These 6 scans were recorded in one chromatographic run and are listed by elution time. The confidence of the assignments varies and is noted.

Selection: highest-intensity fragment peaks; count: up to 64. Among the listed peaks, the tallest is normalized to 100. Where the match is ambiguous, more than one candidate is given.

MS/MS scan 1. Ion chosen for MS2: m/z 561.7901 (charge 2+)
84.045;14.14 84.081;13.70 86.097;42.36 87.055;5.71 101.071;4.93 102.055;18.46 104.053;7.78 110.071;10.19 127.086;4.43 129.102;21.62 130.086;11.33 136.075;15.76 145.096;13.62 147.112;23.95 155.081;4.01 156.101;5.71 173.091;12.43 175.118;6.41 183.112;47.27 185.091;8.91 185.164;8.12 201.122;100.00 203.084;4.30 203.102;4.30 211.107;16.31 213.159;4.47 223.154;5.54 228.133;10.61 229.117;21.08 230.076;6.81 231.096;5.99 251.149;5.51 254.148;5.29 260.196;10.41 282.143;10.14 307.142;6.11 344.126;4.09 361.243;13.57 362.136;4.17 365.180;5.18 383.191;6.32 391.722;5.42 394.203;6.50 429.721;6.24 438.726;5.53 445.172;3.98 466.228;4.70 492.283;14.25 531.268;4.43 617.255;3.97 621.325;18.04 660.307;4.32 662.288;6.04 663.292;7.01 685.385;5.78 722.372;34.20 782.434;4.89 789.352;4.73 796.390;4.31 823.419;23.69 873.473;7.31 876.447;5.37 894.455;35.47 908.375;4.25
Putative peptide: EVATTEMTLK (prob. 99%)
Annotated peaks:
- imm(E-H2O), 84.045
- imm(K-NH3), 84.081
- imm(L/I), 86.097
- a1, 102.055
- imm(M), 104.053
- y1-H2O, 129.102
- y1-NH3, 130.086
- internal AT-CO, 145.096
- y1, 147.112
- internal AT-H2O, 155.081
- internal AT, 173.091
- internal TT-H2O, 185.091
- a2, 201.122
- internal TT, 203.102
- b2-H2O, 211.107
- b2, 229.117
- internal TE, 231.096
- y2, 260.196
- b3-H2O, 282.143
- internal TEM-H2O, 344.126
- y3, 361.243
- internal TEM, 362.136
- b4-H2O, 383.191
- y8-H2O^2+, 438.726
- y4, 492.283
- y5, 621.325
- y6, 722.372
- y7, 823.419
- y8-H2O, 876.447
- y8, 894.455

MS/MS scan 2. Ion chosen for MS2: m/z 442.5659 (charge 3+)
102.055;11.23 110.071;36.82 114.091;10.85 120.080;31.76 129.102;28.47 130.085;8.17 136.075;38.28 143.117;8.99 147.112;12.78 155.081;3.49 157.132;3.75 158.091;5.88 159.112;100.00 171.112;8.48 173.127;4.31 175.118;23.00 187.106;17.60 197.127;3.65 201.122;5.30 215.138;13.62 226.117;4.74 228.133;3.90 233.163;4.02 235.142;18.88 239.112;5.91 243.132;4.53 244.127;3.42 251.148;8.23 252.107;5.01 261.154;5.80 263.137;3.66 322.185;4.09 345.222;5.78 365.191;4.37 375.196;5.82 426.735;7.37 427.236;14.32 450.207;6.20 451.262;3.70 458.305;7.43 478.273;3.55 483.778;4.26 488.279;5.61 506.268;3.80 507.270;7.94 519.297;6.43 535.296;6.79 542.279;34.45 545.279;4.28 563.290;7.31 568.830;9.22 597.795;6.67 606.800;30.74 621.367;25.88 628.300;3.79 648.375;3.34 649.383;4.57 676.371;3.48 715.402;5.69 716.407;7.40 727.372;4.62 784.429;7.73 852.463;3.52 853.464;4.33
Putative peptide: LEAERFEYLR (prob. 99%)
Annotated peaks:
- imm(E), 102.055
- imm(F), 120.080
- imm(Y), 136.075
- y1-NH3, 158.091
- y1, 175.118
- a2, 215.138
- b2, 243.132
- y3, 451.262
- y8^2+, 542.279
- y9-H2O^2+, 597.795
- y9^2+, 606.800
- y5, 727.372

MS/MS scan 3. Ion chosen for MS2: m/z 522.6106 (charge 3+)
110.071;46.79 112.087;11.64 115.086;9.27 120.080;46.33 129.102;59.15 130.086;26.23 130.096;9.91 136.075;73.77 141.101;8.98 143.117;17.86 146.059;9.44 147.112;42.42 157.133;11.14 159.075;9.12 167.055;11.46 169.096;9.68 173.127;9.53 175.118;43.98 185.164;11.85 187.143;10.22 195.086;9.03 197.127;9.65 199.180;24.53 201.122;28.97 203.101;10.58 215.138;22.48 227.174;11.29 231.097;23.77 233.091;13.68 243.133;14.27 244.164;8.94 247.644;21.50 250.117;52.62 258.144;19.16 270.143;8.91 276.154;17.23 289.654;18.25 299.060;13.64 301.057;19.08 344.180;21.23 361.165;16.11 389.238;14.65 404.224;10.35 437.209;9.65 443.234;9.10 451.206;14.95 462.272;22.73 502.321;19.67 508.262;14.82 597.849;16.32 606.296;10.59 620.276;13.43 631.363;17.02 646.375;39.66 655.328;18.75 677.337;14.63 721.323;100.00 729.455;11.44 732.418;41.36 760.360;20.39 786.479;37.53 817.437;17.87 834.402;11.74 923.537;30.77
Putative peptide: TGRQYDITELLEK (prob. 99%)
Annotated peaks:
- imm(R-NH3), 112.087
- y1-H2O, 129.102
- y1-NH3, 130.086
- imm(Y), 136.075
- y1, 147.112
- b2, 159.075
- y2-H2O, 258.144
- y2, 276.154
- internal ITE, 344.180
- b6^2+, 361.165
- y3, 389.238
- b4, 443.234
- y4, 502.321
- b5, 606.296
- y5, 631.363
- b6, 721.323
- b7, 834.402

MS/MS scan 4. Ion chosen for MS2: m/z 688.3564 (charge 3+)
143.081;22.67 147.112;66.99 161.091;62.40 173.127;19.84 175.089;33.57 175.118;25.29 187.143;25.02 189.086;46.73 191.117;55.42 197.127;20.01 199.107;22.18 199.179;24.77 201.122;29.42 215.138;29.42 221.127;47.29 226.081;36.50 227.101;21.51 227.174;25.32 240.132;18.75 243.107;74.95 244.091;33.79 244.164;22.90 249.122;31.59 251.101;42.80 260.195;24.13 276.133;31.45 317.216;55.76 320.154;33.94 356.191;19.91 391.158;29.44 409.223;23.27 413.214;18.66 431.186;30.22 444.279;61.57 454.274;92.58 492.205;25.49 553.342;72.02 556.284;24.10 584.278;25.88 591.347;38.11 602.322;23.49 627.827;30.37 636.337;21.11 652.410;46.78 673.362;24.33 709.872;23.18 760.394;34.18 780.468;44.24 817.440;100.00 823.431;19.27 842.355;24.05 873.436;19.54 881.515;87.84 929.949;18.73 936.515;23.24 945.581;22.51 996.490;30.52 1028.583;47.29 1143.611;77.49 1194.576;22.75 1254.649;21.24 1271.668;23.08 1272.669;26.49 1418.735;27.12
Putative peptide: TSNQLTFQDFTQVVHGLK (prob. 99%)
Annotated peaks:
- y1, 147.112
- a2, 161.091
- internal LT-CO, 187.143
- b2, 189.086
- internal LT-H2O, 197.127
- internal LT, 215.138
- internal TF-CO, 221.127
- internal NQ, 243.107
- internal QD, 244.091
- internal TF, 249.122
- y2, 260.195
- internal FQ, 276.133
- y3, 317.216
- internal NQL, 356.191
- internal FQD, 391.158
- b4, 431.186
- y4, 454.274
- internal TFQD, 492.205
- y5, 553.342
- y11-NH3^2+, 627.827
- y11^2+, 636.337
- y6, 652.410
- y12^2+, 709.872
- y13^2+, 760.394
- y7, 780.468
- y8, 881.515
- y9, 1028.583
- y10, 1143.611
- y11-NH3, 1254.649
- y11, 1271.668
- y11 isotope, 1272.669
- y12, 1418.735
Further peaks fit a co-eluting peptide: AFDLHPPFAVEEQKDPDPEFPTVK, 4+, precursor 689.09. Ions: y4 444.279, b5 584.278, y5 591.347, y7 817.440, b9 996.490

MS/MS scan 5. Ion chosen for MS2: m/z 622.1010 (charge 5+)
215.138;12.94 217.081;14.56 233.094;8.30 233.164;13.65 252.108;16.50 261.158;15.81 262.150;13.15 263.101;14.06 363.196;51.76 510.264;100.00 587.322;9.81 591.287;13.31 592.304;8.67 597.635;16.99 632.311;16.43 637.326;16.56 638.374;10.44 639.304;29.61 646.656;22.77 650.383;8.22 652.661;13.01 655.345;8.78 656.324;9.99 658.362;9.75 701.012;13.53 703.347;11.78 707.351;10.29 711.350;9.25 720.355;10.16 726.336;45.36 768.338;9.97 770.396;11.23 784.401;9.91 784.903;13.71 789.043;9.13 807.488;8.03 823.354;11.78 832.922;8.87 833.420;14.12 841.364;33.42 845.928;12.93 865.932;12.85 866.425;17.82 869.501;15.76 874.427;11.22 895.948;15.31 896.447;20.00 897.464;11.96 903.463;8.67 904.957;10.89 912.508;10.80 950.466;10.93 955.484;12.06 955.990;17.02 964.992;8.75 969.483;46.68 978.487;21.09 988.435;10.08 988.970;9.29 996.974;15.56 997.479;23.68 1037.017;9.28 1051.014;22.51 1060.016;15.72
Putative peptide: EMKPPFRPAVARPDDTFYFDSEFTSR (prob. 90%)
Annotated peaks:
- internal DT, 217.081
- a2, 233.094
- y2, 262.150
- internal FD, 263.101
- y3, 363.196
- y4, 510.264
- y5, 639.304
- b17^3+, 652.661
- y6, 726.336
- y7-H2O, 823.354
- y7, 841.364
- b15-NH3^2+, 845.928
- b16-H2O^2+, 895.948
- b16-NH3^2+, 896.447
- b16^2+, 904.957
- b17-H2O^2+, 969.483
- b17^2+, 978.487
- y8, 988.435
- b18-H2O^2+, 1051.014
- b18^2+, 1060.016

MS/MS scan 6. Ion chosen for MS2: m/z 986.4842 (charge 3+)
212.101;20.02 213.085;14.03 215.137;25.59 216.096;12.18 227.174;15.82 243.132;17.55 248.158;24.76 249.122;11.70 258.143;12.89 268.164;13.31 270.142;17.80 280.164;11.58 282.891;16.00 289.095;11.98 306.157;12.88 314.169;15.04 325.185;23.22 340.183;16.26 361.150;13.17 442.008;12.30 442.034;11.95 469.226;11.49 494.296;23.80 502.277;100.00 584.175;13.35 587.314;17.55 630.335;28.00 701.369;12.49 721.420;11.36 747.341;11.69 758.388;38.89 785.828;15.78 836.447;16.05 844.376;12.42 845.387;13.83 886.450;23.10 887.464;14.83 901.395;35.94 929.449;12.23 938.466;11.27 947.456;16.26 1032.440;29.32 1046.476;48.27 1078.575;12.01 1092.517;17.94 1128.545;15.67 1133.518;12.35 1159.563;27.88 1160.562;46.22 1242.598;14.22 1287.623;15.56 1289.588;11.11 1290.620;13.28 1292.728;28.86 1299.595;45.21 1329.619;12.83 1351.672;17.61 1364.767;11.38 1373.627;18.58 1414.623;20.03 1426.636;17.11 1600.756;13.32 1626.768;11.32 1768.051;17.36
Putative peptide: SLSINPLSMMLSGIVDPAVMGGFSNYEK (prob. 60%)
Annotated peaks:
- y2-H2O, 258.143
- b3-H2O, 270.142
- y7, 844.376
- y8, 901.395
- y9, 1032.440
- y12, 1299.595
- y13, 1414.623
- y15, 1626.768

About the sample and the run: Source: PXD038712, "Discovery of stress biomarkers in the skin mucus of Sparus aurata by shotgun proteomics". The sample was taken from Sparus aurata. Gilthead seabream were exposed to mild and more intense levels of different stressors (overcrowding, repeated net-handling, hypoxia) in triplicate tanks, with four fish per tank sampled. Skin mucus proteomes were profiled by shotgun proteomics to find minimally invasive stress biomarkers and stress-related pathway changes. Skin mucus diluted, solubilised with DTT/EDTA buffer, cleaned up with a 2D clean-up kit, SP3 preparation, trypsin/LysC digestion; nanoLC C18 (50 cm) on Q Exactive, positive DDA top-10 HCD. Sample conditions: material: skin mucus; treatment: hypoxia. Digested with trypsin. Instrument: Q Exactive.